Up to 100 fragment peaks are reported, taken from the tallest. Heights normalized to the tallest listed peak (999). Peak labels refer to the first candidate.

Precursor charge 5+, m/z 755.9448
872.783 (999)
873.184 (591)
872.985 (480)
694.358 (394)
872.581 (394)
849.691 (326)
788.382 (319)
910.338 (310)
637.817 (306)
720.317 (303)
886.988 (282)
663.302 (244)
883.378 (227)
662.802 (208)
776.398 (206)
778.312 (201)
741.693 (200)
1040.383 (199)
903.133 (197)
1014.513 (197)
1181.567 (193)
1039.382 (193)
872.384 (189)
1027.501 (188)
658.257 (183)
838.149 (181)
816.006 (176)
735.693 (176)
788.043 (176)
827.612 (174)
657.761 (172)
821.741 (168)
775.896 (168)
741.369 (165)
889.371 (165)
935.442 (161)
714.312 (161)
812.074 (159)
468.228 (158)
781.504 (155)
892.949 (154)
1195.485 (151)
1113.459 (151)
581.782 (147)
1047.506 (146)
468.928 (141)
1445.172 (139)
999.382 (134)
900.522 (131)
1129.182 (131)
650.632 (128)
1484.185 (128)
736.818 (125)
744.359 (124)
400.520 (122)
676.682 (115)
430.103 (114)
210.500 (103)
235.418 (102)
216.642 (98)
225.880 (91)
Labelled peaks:
y7 910.338
y8 +E 1039.382
y10++ +FQ 657.761
b7 935.442
b7++ 468.228
b10++ +PEL 637.817
b11++ +L 694.358
b12++ +Y 775.896
b14++ +YA 892.949
b16++ +N[+0.9840]K 1014.513
b16+++ 676.682
b19++ +YNG 1181.567
b19+++ 788.043
y10++ 13C 658.257
b12++ 13C 776.398
b19+++ 13C 788.382
y8 13C 1040.383
Likeliest peptide: RHPYFYAPELLYYAN[+0.9840]KYNGVFQEC[+57.0215]C[+57.0215]QAEDK selected as M+1, probability 0.80; alternatively another sequence or form, probability 0.20
Observed mass: 3774.688 Da (M+1 peak)

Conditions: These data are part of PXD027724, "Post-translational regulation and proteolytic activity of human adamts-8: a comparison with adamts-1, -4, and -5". organism=Homo sapiens. Sample conditions: material: recombinant osteopontin in vitro digest; treatment: ADAMTS8 digestion. Peptides were generated by digestion with trypsin. For these measurements the instrument was Orbitrap Fusion Lumos and fragmentation was done by CID.